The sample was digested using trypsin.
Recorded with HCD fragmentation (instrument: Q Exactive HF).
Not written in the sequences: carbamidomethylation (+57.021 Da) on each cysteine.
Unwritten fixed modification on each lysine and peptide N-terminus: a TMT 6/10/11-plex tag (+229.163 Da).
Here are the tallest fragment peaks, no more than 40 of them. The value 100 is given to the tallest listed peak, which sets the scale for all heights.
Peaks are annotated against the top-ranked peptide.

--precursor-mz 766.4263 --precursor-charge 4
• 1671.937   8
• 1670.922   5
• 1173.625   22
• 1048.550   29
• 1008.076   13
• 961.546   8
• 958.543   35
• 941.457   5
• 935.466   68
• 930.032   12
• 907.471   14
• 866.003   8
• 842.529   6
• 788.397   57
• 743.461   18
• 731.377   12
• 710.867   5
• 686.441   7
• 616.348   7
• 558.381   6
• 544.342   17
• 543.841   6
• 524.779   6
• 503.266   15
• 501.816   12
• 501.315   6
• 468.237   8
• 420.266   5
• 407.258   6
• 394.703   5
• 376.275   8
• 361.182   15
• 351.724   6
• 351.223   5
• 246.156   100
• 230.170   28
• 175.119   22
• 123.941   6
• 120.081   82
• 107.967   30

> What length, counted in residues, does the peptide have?
It contains 25 residues.

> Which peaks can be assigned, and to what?
175.12 y1 | 246.16 y2 | 361.18 y3 | 961.55 y8 | 1173.63 y10 | 866.00 y13++ | 930.03 y15++ | 958.54 y16++ | 1008.08 y17++ | 503.27 b3 | 616.35 b4 | 731.38 b5 | 788.40 b6 | 935.47 b7 | 1048.55 b8 | 907.47 a7 | 558.38 SLK internal | 120.08 F immonium | 230.17 tag ion

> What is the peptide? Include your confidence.
TGDIDGFLVGGASLKPDFVQIIN[Deamidated]AR (confident)